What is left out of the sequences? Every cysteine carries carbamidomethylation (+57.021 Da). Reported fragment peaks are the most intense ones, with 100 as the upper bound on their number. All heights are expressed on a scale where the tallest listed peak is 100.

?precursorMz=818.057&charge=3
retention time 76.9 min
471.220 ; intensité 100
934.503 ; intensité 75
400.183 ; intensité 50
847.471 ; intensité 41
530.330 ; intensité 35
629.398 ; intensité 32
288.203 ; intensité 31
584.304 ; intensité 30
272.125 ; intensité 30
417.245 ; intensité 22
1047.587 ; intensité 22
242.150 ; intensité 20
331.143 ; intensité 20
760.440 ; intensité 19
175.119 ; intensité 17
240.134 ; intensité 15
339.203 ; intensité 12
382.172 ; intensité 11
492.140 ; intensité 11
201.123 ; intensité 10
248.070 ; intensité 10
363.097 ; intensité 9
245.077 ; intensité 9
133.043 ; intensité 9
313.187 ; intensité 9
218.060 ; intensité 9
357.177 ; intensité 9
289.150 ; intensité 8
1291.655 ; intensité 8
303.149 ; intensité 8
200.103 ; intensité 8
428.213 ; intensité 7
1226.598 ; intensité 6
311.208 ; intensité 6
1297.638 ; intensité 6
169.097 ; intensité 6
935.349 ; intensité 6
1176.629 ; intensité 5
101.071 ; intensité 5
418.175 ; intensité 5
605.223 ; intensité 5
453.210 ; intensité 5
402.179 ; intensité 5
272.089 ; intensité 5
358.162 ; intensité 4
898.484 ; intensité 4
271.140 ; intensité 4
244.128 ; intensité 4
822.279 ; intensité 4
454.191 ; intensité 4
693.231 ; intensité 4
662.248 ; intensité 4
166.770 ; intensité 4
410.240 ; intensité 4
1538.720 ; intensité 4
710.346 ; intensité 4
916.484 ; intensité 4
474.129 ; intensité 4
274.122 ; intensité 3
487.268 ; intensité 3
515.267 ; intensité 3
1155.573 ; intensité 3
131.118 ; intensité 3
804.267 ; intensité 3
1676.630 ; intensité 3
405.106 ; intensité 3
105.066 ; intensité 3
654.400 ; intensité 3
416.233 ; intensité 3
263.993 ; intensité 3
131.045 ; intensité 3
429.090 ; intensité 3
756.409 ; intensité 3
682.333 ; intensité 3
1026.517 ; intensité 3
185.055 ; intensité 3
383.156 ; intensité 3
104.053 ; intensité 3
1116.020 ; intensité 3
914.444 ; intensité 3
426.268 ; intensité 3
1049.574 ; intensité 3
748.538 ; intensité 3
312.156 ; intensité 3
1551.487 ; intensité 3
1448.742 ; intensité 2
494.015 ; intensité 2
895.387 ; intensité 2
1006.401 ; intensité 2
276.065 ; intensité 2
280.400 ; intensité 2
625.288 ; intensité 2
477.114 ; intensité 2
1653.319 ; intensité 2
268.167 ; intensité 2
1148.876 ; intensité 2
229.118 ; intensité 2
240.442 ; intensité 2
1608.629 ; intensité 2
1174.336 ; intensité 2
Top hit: (carb)-DLQAICGISCDELSSMVLELR (0.99)
PTMs: carbamylation on the N-terminus | Calculated monoisotopic mass: 2451.1444 Da | Intensity explained: 76% | Bonds covered: 16 of 20 | Species: Homo sapiens | Stretches of unproven order: D1-L2, C6-I8, S9-C10
Identified fragments:
m/z 101.07: imm. Q
m/z 104.05: imm. M
m/z 131.05: a1
m/z 133.04: imm. C(cam)
m/z 175.12: y1
m/z 200.10: internal QA
m/z 201.12: internal IS
m/z 218.06: internal CG
m/z 242.15: internal LQ
m/z 244.13: a2
m/z 245.08: internal DE
m/z 248.07: internal SC
m/z 272.13: b2
m/z 274.12: internal IC
m/z 276.07: internal CD
m/z 288.20: y2
m/z 313.19: internal LQA
m/z 331.14: internal ICG
m/z 358.16: internal DEL
m/z 363.10: internal SCD
m/z 382.17: b3-H2O
m/z 383.16: b3-NH3
m/z 400.18: b3
m/z 402.18: internal AICG
m/z 405.11: internal CDE
m/z 417.25: y3
m/z 418.18: internal CGIS
m/z 426.27: internal LQAI
m/z 453.21: b4-H2O
m/z 454.19: b4-NH3
m/z 471.22: b4
m/z 492.14: internal SCDE
m/z 530.33: y4
m/z 584.30: b5
m/z 629.40: y5
m/z 760.44: y6
m/z 847.47: y7
m/z 914.44: b8
m/z 916.48: y8-H2O
m/z 934.50: y8
m/z 1047.59: y9
m/z 1176.63: y10
m/z 1291.66: y11
m/z 1538.72: y13

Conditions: The sample analysed here came from Homo sapiens. Experimental condition: clinical group: histologically normal; time: adult; material: platelets; extract: basic reversed-phase peptide fractionation; method: basic reversed-phase fractionation, LTQ Orbitrap Velos; fraction: 22. Cleaved with trypsin. The data were collected using HCD fragmentation.